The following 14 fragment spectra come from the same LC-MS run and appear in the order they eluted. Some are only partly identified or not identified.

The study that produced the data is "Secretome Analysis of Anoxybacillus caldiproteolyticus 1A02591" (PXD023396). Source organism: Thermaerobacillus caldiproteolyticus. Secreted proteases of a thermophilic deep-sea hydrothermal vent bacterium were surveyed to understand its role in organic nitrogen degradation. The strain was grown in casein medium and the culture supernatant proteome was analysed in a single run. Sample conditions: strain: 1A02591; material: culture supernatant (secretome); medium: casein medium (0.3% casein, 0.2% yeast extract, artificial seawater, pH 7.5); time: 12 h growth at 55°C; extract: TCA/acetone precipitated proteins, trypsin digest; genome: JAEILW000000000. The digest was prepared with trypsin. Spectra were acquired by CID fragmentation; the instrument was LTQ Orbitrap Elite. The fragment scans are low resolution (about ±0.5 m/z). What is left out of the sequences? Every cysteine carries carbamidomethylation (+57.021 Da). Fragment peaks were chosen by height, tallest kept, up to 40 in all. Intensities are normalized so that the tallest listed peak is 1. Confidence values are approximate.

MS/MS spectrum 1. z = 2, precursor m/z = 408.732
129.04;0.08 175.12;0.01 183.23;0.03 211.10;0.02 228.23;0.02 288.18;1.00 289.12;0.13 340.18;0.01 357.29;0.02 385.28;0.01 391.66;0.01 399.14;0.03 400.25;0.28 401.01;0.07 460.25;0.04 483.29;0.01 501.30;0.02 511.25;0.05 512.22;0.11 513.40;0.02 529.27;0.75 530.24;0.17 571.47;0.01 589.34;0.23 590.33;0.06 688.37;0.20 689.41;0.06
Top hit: KVEGDLR
Estimated probability: 99%
Close rivals: none close
Peak labels: y2 at 288.18, b5 at 529.27, y5 at 589.34, y6 at 688.37, b5 isotope at 530.24, b5-NH3 at 512.22, y6 isotope at 689.41, y5 isotope at 590.33, b5-H2O at 511.25, y4 at 460.25, b2 at 228.23, b5-NH3 isotope at 513.40, b2-NH3 at 211.10, y1 at 175.12, b3-NH3 at 340.18

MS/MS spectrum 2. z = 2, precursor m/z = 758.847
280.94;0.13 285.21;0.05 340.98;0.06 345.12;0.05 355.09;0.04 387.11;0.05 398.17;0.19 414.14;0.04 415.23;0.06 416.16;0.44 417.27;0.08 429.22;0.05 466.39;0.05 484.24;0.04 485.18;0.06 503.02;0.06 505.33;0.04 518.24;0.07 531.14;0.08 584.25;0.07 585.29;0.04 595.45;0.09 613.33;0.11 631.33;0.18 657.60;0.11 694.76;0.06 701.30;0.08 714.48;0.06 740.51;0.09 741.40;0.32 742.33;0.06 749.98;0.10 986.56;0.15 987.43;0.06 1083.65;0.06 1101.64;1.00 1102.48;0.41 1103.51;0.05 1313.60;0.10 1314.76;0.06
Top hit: none found

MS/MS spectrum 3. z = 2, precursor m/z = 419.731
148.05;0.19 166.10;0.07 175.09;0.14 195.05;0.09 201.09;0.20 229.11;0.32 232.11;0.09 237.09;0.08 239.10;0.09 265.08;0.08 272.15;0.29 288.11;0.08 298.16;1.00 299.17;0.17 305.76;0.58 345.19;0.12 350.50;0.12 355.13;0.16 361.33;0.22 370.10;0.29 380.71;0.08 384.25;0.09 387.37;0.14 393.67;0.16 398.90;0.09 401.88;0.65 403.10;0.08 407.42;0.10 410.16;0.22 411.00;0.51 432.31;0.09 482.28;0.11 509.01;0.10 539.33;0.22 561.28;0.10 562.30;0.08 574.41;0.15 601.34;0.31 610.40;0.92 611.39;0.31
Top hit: VEAGHLGR
Estimated probability: 99%
Close rivals: none close
Peak labels: y6 at 610.40, y6++ at 305.76, p-H2O++ at 411.00, b2 at 229.11, y6 isotope at 611.39, a3 at 272.15, y5 at 539.33, a2 at 201.09, y1 at 175.09, y3 at 345.19, y4 at 482.28, y2 at 232.11

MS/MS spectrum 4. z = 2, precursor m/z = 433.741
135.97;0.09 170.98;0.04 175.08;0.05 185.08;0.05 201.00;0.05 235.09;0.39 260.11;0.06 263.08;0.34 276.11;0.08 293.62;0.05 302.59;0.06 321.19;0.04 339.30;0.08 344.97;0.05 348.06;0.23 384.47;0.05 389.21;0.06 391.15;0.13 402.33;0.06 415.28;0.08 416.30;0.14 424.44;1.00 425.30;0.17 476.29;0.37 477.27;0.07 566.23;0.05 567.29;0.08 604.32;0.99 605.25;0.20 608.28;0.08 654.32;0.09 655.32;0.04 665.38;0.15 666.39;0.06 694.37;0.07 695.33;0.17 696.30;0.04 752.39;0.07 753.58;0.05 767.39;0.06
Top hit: VYQSLTR
Estimated probability: 99%
Close rivals: none close
Peak labels: p-H2O++ at 424.44, y5 at 604.32, a2 at 235.09, y4 at 476.29, b2 at 263.08, y5 isotope at 605.25, b3 at 391.15, imm Y at 135.97, y2 at 276.11, y4 isotope at 477.27, y3 at 389.21, y6 at 767.39, y5++ at 302.59, y1 at 175.08

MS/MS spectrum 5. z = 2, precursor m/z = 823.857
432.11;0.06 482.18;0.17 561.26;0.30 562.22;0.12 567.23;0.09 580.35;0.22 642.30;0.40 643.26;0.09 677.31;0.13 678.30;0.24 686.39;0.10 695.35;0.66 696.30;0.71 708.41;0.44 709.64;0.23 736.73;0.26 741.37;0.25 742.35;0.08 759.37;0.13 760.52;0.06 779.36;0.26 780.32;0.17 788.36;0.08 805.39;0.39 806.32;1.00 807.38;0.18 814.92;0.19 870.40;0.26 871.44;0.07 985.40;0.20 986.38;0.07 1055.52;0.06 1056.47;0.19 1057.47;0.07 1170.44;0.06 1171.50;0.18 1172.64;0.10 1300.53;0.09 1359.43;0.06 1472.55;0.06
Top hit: SSTAEDAN[Deamidated]EVCGHIR
Estimated probability: 98%
Close rivals: none close
Peak labels: y5 at 642.30, y7 at 870.40, y13++ or b14++ at 736.73, y6 at 741.37, y8 at 985.40, p-H2O++ at 814.92, y9 at 1056.47, y10 at 1171.50, y4 at 482.18, b8-H2O at 759.37, y12-H2O++ at 677.31, y10 isotope at 1172.64, y12++ at 686.39, y11 at 1300.53, y5 isotope at 643.26, y6 isotope at 742.35, y8 isotope at 986.38, y9 isotope at 1057.47, y7 isotope at 871.44, b8-H2O isotope at 760.52, b13 at 1359.43

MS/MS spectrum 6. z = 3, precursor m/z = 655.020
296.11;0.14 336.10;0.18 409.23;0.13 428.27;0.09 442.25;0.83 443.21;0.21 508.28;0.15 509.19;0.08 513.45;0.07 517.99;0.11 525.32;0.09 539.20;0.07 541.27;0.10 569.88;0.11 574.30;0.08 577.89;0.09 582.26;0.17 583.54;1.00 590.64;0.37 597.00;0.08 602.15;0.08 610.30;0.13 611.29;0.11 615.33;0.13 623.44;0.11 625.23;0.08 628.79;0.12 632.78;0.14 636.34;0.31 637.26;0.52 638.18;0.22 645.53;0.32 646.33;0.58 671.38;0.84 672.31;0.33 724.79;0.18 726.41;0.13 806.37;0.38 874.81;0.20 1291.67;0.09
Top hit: TIHYLGKDYTVPAKAER picked at isotope +1
Estimated probability: 99%
Close rivals: none close
Peak labels: y15+++ at 583.54, y6 at 671.38, b11++ at 646.33, b11-H2O++ at 637.26, y14++ at 806.37, y6 isotope at 672.31, y15++ at 874.81, y6++ at 336.10, y13++ at 724.79, b5-H2O at 610.30, y9++ at 517.99, b11 at 1291.67, y5 at 574.30, b10++ at 597.00

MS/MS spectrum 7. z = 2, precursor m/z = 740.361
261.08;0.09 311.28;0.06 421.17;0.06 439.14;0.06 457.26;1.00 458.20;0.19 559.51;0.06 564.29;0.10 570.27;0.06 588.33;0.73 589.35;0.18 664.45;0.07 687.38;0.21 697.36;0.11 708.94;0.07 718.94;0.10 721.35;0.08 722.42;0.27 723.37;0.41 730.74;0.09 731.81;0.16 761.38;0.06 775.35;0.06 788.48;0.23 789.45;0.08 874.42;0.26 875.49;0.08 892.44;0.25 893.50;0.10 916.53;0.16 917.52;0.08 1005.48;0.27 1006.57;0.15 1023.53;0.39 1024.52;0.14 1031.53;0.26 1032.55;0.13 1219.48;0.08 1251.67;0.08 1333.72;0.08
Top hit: IN[Deamidated]GYDQTVMPVNK
Estimated probability: 98%
Close rivals: none close
Peak labels: y4 at 457.26, y5 at 588.33, b9 at 1023.53, b9-H2O at 1005.48, b8-H2O at 874.42, y9 at 1031.53, b8 at 892.44, y7 at 788.48, y6 at 687.38, y4 isotope at 458.20, y5 isotope at 589.35, y8 at 916.53, b9-H2O isotope at 1006.57, b9 isotope at 1024.52, y9 isotope at 1032.55, b8 isotope at 893.50, b5 at 564.29, y2 at 261.08, y7 isotope at 789.45, y11 at 1251.67, b11 at 1219.48, y8 isotope at 917.52, b12 at 1333.72, a6 at 664.45, y5-H2O at 570.27, a4 at 421.17, b7-H2O at 775.35

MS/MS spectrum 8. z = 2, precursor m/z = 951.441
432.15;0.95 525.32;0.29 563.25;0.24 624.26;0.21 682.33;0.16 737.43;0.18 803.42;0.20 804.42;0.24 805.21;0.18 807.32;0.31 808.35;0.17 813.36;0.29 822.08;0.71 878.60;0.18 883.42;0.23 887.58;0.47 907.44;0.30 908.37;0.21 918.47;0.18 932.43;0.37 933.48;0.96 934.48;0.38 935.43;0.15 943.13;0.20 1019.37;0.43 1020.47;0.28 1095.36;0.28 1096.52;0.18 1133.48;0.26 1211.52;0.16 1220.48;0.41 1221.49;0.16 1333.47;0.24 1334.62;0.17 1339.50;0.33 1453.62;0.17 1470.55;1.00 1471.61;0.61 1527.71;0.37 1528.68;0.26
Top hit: unidentified

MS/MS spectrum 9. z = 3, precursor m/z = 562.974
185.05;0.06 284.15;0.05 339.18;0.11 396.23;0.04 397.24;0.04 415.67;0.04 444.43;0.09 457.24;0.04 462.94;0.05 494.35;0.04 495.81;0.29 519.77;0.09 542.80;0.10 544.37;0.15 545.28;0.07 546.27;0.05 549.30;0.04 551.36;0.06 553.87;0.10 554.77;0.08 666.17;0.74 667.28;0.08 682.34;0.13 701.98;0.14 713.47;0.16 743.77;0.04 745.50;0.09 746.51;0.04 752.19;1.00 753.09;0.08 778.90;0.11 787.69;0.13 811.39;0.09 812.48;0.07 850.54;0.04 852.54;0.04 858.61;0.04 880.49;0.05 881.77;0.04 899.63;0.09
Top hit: LATAPLPVLEN[Deamidated]GEHPK
Estimated probability: 85%
Close rivals: none close
Peak labels: y14++ at 752.19, y12++ at 666.17, b14-H2O++ at 713.47, y6 at 682.34, y15++ at 787.69, b4-H2O at 339.18, y15-NH3++ or y15-H2O++ at 778.90, y12+++ at 444.43, b8-H2O at 745.50, y7 at 811.39, b2 at 185.05, y8++ at 462.94, b10-H2O++ at 494.35, b9-H2O at 858.61, b8-H2O isotope at 746.51

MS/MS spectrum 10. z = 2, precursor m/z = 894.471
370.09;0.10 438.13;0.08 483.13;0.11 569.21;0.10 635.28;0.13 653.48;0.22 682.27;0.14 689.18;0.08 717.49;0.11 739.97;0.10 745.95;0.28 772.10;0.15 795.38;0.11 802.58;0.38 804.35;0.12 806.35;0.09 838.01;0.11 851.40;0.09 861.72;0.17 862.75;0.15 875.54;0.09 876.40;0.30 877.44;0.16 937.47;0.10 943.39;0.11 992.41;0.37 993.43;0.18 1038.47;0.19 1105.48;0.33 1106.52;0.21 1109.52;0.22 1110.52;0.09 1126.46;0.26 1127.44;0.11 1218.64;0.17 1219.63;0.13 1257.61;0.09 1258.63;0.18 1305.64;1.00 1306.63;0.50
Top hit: LALGGAPVATMKECLEK
Estimated probability: 99%
Close rivals: none close
Peak labels: y11 at 1305.64, y11 isotope at 1306.63, y15++ at 802.58, y14++ at 745.95, y9 at 1109.52, y11++ at 653.48, y8 at 1038.47, y16++ at 838.01, b6 at 483.13, y13++ at 717.49, y7 at 937.47, y6 at 806.35, b10 at 851.40, y12++ at 689.18

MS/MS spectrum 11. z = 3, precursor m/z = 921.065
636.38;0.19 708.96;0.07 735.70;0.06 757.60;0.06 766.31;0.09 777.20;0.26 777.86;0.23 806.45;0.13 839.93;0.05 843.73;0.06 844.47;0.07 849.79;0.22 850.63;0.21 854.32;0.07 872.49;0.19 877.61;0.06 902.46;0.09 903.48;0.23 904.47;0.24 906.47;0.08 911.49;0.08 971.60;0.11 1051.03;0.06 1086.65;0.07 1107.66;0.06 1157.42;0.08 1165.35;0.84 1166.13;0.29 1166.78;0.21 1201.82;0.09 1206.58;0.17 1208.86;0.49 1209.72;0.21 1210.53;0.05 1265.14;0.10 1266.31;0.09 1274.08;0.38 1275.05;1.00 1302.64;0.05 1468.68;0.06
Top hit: IVMSPMCMYSCETEDGKVGNWHK picked at isotope +2
Estimated probability: 60%
Close rivals: none close
Peak labels: y19++ at 1165.35, y20++ at 1208.86, y21++ at 1274.08, y19+++ at 777.20, y21+++ at 849.79, y20+++ at 806.45, y21-H2O++ at 1265.14, y18-H2O++ at 1107.66

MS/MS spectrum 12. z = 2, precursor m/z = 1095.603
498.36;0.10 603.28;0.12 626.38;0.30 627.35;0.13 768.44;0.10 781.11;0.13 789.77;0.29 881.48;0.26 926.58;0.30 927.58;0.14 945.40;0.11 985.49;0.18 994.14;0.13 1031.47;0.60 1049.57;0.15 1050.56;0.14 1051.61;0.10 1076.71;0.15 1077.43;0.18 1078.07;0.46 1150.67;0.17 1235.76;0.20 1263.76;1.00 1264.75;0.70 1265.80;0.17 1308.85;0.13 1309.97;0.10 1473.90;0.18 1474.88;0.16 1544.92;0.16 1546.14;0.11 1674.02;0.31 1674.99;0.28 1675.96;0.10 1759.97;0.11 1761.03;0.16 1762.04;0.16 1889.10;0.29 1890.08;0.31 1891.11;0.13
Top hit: LYGYDRLPATLPIAESKPGK picked at isotope +1
Estimated probability: 99%
Close rivals: none close
Peak labels: b11 at 1263.76, b11 isotope at 1264.75, b9-H2O at 1031.47, b15 at 1674.02, b17 isotope at 1890.08, y9 at 926.58, y15++ at 789.77, b17 at 1889.10, b7 at 881.48, a11 at 1235.76, b13 at 1473.90, b10 at 1150.67, b16 isotope at 1762.04, b16 at 1761.03, b13 isotope at 1474.88, b14 at 1544.92, b9 at 1049.57, y9 isotope at 927.58, y13 at 1308.85, y5-H2O at 498.36, y13 isotope at 1309.97, b6 at 768.44

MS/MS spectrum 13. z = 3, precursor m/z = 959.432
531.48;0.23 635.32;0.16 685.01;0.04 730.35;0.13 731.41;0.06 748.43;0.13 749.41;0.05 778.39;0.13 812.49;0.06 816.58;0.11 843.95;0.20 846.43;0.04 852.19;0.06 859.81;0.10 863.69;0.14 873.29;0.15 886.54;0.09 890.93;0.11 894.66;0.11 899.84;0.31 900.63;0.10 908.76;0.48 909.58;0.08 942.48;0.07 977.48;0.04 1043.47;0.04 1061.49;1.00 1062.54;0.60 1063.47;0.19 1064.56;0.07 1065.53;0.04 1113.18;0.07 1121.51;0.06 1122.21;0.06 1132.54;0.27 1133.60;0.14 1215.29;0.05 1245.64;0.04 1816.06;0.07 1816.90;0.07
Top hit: GHPTLELNDN[Deamidated]GGYFDLAPTDLGENCR
Estimated probability: 65%
Close rivals: GHPTLELN[Deamidated]DNGGYFDLAPTDLGENCR, 5%
These differ only in where the modification sits.
Peak labels (first sequence): y9 at 1061.49, y9 isotope at 1062.54, b17++ at 908.76, b17-H2O++ or b17-NH3++ at 899.84, y10 at 1132.54, y9++ at 531.48, y5 or b6 at 635.32, b16++ at 873.29, y10 isotope at 1133.60, y6-H2O or b7-H2O at 730.35, b7 or y6 at 748.43, b15++ at 816.58, y11 at 1245.64, y9-H2O at 1043.47, b9 at 977.48, y7-NH3 at 846.43

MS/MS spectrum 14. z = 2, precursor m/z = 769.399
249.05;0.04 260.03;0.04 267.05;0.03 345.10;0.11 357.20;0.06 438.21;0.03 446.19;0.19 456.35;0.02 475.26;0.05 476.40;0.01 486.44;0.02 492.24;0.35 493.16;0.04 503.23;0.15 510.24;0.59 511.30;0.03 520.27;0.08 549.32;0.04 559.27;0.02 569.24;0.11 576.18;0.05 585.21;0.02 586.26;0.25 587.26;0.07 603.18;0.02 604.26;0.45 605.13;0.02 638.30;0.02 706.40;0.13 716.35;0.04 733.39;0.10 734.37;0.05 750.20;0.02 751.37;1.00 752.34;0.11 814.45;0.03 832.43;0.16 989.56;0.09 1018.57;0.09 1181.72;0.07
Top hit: LYSGQPSVSVYPAGL
Estimated probability: 90%
Close rivals: none close
Peak labels: b8 at 832.43, y5-NH3 at 503.23, y7 at 706.40, b7 at 733.39, y10 at 989.56, b10 at 1018.57, y5 at 520.27, b11 at 1181.72, y4 at 357.20, b7 isotope at 734.37, y3 at 260.03, a2 at 249.05, b5 at 549.32, b7-NH3 at 716.35, b8-H2O at 814.45